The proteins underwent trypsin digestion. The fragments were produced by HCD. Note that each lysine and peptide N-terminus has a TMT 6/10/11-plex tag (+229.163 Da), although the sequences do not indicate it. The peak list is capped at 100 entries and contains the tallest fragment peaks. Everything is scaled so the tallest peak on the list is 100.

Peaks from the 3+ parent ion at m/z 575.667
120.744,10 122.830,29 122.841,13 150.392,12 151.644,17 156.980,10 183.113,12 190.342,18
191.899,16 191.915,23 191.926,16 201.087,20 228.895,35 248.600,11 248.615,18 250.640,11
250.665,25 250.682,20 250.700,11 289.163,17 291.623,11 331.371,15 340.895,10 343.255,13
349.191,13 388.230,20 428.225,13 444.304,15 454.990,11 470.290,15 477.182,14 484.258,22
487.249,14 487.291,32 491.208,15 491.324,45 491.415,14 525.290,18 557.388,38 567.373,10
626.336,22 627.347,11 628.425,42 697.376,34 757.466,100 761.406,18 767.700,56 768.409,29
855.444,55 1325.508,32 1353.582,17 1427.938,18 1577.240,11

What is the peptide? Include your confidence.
{"ITIAELSAATHVNR": "99%"}

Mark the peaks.
b_5 = 757.466; y_8 = 855.444; b_4 = 628.425; b_3 = 557.388; y_6 = 697.376; y_7 = 768.409; y_5 = 626.336; y_3 = 388.230; y_4 = 525.290; y_2 = 289.163; b_2 = 444.304; y_8²⁺ = 428.225; b_1 = 343.255; y_6²⁺ = 349.191

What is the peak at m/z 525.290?
Ion y_4 is the peak at m/z 525.290: the last 4 residues (HVNR), charge 1+.